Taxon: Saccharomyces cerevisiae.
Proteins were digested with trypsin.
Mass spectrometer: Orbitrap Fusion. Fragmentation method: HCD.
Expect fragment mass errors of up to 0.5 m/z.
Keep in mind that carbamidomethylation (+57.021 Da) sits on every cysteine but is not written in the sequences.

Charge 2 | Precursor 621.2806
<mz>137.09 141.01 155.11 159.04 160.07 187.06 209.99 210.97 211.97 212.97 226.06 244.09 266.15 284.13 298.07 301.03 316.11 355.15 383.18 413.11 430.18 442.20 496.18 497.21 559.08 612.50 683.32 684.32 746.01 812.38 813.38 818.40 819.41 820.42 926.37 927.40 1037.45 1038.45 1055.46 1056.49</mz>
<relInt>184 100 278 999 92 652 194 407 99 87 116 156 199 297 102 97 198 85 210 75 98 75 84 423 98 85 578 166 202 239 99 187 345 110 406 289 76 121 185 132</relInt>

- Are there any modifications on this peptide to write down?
  Yes. On the peptide: a heavy SILAC label on K10.

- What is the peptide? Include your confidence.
  DAENEWNVEK(+8.01)
Probability: 99%

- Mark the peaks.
  137.09	y1-18
155.11	y1
187.06	b2
266.15	y2-18
284.13	y2
298.07	b3-18
316.11	b3
383.18	y3
413.11	b4-17
430.18	b4
497.21	y4
559.08	b5
612.50	precursor-18^2
683.32	y5
684.32	y5+i
812.38	y6
813.38	y6+i
926.37	y7
927.40	y7+i
1037.45	y8-18
1038.45	y8-17
1055.46	y8
1056.49	y8+i

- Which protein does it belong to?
  DNA-directed RNA polymerases I and III subunit RPAC1 (RPC40, P07703), residues 26 to 35.